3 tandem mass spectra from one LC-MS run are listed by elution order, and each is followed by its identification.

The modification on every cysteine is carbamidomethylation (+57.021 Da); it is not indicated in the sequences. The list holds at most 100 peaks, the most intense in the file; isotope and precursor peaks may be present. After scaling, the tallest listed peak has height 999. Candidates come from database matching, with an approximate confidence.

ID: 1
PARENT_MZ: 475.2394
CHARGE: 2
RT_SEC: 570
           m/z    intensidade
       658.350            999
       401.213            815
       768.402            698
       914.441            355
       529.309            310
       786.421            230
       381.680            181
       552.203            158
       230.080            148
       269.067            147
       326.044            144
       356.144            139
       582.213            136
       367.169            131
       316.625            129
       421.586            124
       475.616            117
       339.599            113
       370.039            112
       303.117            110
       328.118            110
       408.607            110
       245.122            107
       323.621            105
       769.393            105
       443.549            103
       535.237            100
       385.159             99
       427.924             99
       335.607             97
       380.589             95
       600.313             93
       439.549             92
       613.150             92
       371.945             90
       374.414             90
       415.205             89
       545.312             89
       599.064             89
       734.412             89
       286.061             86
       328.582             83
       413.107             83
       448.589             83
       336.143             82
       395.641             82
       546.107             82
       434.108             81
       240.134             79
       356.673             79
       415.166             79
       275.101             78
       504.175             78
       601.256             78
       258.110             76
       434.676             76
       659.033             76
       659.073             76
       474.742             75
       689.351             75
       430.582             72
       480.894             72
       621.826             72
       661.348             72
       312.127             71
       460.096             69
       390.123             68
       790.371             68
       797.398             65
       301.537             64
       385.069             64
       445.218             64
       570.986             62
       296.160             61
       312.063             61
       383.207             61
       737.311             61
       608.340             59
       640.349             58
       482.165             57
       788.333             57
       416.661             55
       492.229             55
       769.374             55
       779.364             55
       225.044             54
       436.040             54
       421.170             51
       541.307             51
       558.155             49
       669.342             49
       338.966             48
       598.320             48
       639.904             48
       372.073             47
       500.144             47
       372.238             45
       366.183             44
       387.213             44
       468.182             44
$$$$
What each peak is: 401.213 [y3 +PER]; 529.309 [y4 +K]; 658.350 [y5 +E]; 421.170 [b3 +YQE]; 383.207 [y3-H2O]; 640.349 [y5-H2O]; 768.402 [y6-H2O]; 769.374 [y6-NH3]; 275.101 [b2-NH3]
Peptide matches:
#1 YQEKPER (firm)
Protein match: MarR-family transcriptional regulator (CCNA_03210, A0A0H3CE90)

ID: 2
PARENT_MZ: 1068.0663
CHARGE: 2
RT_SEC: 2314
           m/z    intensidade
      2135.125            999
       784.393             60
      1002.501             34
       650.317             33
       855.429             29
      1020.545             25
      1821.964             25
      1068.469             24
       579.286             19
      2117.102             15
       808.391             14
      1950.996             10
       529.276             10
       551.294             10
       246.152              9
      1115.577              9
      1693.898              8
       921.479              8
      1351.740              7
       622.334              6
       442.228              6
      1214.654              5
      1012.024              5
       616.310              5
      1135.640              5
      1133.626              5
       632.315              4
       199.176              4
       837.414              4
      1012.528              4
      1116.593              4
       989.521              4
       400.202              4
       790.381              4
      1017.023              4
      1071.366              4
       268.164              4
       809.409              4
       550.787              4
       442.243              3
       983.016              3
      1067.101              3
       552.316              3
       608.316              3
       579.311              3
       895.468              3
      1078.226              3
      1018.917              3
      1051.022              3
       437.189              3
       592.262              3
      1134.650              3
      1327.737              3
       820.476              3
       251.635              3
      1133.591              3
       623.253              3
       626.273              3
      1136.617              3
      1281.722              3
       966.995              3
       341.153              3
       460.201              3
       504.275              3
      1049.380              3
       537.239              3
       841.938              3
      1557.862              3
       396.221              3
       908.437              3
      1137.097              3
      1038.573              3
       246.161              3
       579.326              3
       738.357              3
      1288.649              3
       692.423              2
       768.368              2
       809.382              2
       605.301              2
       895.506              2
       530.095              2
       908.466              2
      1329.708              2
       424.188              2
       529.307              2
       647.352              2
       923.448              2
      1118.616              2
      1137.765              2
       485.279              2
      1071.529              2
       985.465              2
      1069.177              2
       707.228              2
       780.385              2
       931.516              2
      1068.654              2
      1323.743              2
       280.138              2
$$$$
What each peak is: 246.152 [y2 +AR]; 529.276 [y5 +PAD]; 616.310 [y6 +S]; 784.393 [y8 +PA]; 855.429 [y9 +A]; 1002.501 [y10 +F]; 1115.577 [y11 +L]; 1214.654 [y12 +V]; 1327.737 [y13 +L]; 1693.898 [y17]; 1821.964 [y19 +AG]; 1950.996 [y20 +E]; 442.228 [b5]; 579.286 [b6 +H]; 650.317 [b7 +A]; 808.391 [b9 +SA]; 921.479 [b10 +L]; 1020.545 [b11 +V]; 1133.626 [b12 +L]; 1351.740 [b14 +FA]; 837.414 [y9-H2O]; 985.465 [y10-NH3]; 966.995 [y20-H2O++]; 632.315 [b7-H2O]; 790.381 [b9-H2O]; 551.294 [a6]; 1323.743 [a14]; 2135.125 [precursor]
Peptide matches:
#1 LAEAGHASALVLFAPASPADAR (good)
Protein match: Esterase lipase family protein FzeB (fzeB, A0A0H3CDE1)

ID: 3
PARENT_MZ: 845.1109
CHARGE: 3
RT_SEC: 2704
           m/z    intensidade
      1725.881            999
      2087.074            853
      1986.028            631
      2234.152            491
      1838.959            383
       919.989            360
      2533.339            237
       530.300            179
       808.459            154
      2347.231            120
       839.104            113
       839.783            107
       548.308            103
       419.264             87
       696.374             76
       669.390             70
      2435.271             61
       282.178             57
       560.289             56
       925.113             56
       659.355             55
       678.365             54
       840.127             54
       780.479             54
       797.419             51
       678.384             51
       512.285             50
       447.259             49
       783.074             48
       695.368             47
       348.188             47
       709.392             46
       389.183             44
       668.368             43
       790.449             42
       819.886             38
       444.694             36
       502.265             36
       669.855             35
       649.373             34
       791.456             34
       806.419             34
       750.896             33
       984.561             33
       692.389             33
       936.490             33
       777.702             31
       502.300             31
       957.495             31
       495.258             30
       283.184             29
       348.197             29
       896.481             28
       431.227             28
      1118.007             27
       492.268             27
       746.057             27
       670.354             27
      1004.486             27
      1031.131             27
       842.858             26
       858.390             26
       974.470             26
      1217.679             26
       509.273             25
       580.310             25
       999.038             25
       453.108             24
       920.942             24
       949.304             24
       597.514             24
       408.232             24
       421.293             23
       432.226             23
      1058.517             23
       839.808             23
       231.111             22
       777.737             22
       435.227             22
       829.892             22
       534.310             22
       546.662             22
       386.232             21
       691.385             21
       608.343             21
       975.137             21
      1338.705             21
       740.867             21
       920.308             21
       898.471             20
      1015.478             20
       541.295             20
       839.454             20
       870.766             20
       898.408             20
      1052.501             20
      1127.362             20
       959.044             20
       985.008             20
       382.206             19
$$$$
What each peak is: 668.368 [y6]; 797.419 [y7 +E]; 896.481 [y8 +V]; 750.896 [y13++]; 1725.881 [y15 +PQ]; 1838.959 [y16 +L]; 919.989 [y16++]; 1986.028 [y17 +F]; 2087.074 [y18 +T]; 2234.152 [y19 +F]; 2347.231 [y20 +L]; 447.259 [b4]; 548.308 [b5 +T]; 695.368 [b6 +F]; 808.459 [b7 +L]; 985.008 [y17-NH3++]; 282.178 [b3-H2O]; 530.300 [b5-H2O]; 790.449 [b7-H2O]; 419.264 [a4]; 839.104 [precursor-H2O+++]; 2533.339 [precursor]; 389.183 [internal PQY]; 502.265 [internal LPQY]; 509.273 [internal LFTF]; 541.295 [internal PTDKV]; 791.456 [b7-H2O M+1]
Peptide matches:
#1 VSLFTFLPQYPTDKVEPEVAPR (good)
Protein match: Uncharacterized protein (CCNA_01154, A0A0H3C7F4)

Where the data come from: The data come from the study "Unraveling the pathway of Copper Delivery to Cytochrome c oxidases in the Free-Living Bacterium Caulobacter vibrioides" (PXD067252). Organism of origin: Caulobacter vibrioides NA1000. Experimental condition: strain: NA1000; material: whole cells. Protease: trypsin. Measurements were performed with timsTOF Pro as the instrument.